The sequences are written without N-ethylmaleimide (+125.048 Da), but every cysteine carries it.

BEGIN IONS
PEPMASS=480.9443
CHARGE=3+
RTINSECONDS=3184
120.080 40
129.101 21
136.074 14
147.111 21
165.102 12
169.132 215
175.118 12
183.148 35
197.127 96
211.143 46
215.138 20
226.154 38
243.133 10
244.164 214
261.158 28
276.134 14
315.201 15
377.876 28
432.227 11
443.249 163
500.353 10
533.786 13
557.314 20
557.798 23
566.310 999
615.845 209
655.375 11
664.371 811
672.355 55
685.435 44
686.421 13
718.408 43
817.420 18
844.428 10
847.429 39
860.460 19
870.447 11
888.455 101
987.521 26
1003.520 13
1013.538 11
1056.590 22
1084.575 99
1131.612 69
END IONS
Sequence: IPVPVRDFTTAPK
Est. probability: 99%
Mass error: -1.8 ppm
Order not fixed by the main ion series: P4-D7, F8-T10
Marked peaks: 147.111 y1, 244.164 y2, 315.201 y3, 664.371 y6, 1131.612 y10, 566.310 y10^2+, 377.876 y10^3+, 615.845 y11^2+, 443.249 y12^3+, 211.143 b2, 129.101 y1-H2O, 226.154 y2-H2O, 557.798 y10-NH3^2+, 183.148 a2, 169.132 internal-PV-CO, 197.127 internal-PV, 120.080 immonium F

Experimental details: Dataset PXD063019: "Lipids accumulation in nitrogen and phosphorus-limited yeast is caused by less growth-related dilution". Species listed for the study: Yarrowia lipolytica and Rhodotorula toruloides. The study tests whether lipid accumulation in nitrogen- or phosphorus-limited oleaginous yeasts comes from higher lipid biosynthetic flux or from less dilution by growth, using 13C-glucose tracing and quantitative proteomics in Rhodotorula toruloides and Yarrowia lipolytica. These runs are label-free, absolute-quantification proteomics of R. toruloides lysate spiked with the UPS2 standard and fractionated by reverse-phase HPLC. Recorded for this sample: strain: IFO0880; material: cells; method: label-free data-dependent acquisition, Orbitrap Fusion Lumos. The protein sample was treated with trypsin for digestion. Fragmentation type: HCD.